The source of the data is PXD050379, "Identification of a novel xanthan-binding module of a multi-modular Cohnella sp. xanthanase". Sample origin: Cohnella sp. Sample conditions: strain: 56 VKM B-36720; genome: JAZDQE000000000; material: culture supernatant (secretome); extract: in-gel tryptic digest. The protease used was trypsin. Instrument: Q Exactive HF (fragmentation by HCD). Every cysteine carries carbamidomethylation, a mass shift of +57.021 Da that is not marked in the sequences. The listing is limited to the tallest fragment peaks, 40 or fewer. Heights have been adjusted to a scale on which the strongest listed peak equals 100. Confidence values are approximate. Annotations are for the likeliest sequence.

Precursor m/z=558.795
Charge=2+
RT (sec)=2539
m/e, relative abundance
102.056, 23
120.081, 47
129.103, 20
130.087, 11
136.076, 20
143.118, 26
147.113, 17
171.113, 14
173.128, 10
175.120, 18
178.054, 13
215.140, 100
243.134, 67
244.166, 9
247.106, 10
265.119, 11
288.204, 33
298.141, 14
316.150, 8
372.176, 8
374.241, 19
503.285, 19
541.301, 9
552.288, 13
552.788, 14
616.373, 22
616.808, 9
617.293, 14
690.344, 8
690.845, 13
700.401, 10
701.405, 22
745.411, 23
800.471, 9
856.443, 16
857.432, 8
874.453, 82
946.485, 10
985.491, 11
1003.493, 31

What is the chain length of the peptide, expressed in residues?
Residue count: 9.

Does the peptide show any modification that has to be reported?
No, nothing to report.

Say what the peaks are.
a2 at 215.14, y7 at 874.45, b2 at 243.13, y8 at 1003.49, immonium E at 102.06, y6 at 745.41, y5 at 616.37, y1-18 at 129.10, y3 at 374.24, y4 at 503.29, y1 at 147.11, y7-18 at 856.44, y8-18 at 985.49, y1-17 at 130.09, b3 at 372.18, y7-17 at 857.43

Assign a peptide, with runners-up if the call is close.
LEEELENLK (99%)

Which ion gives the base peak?
That peak, m/z 215.140, is a2: the first 2 residues (LE), charge 1+, minus CO.

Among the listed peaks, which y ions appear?
y1, y3, y4, y5, y6, y7 and y8.

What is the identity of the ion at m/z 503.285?
At m/z 503.285 the ion is y4, which denotes the last 4 residues (ENLK), charge 1+.

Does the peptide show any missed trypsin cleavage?
None were missed.